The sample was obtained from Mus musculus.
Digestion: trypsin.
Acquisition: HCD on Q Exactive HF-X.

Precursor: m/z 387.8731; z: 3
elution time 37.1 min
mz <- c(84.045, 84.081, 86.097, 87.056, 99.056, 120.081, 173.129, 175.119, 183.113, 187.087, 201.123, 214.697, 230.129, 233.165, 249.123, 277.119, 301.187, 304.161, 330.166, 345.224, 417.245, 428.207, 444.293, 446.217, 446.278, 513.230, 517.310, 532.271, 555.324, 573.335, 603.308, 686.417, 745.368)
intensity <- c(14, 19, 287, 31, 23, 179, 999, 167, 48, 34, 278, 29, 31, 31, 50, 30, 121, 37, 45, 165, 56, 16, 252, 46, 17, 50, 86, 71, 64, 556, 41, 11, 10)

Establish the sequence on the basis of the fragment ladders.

A neutral mass of 1160.597 Da follows from the precursor at m/z 387.8731 with charge 3+.

y series, read from the C-terminus, starting from water plus a proton (19.018):
y1 175.119: +156.101 = R
y2 304.161: +129.042 = E
y3 417.245: +113.084 = L/I
y4 532.271: +115.026 = D
y5 603.308: +71.037 = A
What remains between the final y ion and the whole peptide (MH+)? 558.30 = a stretch that the mass alone does not identify

For the b series, read from the N-terminus and start from a proton (1.007):
b(n) 446.217: +445.210 = a stretch that the mass alone does not identify
b(n) 745.368: +299.151 = a mass that would fit L/I + W
The last b ion falls 398.23 short of MH+ minus water, which corresponds to a stretch that the mass alone does not identify

Joining the ladders at b 446.217 and y 603.308: 113.09 = L/I

That gives (445.210 Da)LADLER; these steps do not settle the rest. Any L could be I.

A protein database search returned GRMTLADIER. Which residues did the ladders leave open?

- GRMT: calculated 445.211, observed 445.210
Total: 1160.597 Da calculated, 1160.597 Da from the precursor.

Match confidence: 99%
Peaks accounted for:
immonium E-H2O	84.045
immonium L/I	86.097
b2-NH3^2	99.056
y1	175.119
y2	304.161
y3	417.245
b4-H2O	428.207
b4	446.217
y4	532.271
y5	603.308
b7	745.368